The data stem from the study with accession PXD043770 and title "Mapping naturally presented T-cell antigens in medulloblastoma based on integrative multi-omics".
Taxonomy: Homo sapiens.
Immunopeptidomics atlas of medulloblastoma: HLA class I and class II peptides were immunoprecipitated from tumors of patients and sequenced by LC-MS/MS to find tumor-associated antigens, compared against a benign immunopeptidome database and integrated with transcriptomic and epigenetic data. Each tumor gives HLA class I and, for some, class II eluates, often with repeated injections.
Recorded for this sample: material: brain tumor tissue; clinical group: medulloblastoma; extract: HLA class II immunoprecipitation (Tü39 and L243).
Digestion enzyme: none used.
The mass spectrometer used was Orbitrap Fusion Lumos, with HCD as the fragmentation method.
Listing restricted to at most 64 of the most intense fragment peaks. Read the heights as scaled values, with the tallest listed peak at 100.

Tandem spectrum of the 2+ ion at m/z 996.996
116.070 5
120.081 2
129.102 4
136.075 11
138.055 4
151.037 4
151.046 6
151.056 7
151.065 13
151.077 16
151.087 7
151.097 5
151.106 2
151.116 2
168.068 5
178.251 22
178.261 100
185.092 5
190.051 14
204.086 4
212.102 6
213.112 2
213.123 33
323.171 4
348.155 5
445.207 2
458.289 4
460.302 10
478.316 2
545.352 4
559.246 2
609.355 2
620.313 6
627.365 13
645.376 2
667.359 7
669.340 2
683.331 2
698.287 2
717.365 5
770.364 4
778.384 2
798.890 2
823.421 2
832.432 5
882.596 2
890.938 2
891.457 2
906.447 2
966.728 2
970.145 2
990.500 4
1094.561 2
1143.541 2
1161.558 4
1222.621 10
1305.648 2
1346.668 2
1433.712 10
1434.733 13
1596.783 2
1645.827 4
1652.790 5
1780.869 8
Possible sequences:
1) SPYPNPSFLGTPSHGIQPP 99%
Modified residues: none; Molecular formula: C92H133N23O27; Monoisotopic mass: 1991.9741 Da; Explained intensity: 30%; Taxon: Homo sapiens; Order not fixed by the main ion series: S1-P2, S7-L9, G10-T11, P12-G15
Matched peaks: 116.070 = y1 +P | 213.123 = y2 +P | 832.432 = y8 | 990.500 = y10 +GT | 669.340 = y13(2+) +SFL | 1434.733 = y14 +P | 1645.827 = y16 +PN | 823.421 = y16(2+) | 185.092 = b2 +SP | 348.155 = b3 +Y | 445.207 = b4 +P | 559.246 = b5 +N | 1161.558 = b11 | 770.364 = b15(2+) | 1652.790 = b16 +I | 1780.869 = b17 +Q | 890.938 = b17(2+) | 323.171 = y3-H2O | 717.365 = y7-H2O | 1143.541 = b11-H2O | 620.313 = int. PSHGIQ | 120.081 = immonium F | 136.075 = immonium Y